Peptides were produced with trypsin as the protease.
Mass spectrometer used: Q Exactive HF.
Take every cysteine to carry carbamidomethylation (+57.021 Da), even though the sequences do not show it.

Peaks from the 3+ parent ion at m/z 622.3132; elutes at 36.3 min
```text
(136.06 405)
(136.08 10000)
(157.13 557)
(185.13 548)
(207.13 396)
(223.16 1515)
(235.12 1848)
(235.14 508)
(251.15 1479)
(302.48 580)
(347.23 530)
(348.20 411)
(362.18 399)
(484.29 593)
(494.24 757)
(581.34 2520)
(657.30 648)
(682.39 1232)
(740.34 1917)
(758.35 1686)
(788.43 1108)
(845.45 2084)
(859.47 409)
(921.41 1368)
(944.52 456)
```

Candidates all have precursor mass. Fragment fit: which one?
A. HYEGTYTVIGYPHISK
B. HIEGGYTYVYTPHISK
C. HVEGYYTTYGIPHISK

B (HIEGGYTYVYTPHISK). b and y ion matches: 3 for A, 11 for B and 3 for C.

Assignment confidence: almost certain
Annotated peaks:
136.08 immonium Y
207.13 int. PH-CO
223.16 a2
235.12 int. PH
251.15 b2
347.23 y3
348.20 int. PHI
362.18 b3-H2O
484.29 y4
494.24 b5
581.34 y5
657.30 b6
682.39 y6
740.34 b7-H2O
758.35 b7
845.45 y7
921.41 b8
944.52 y8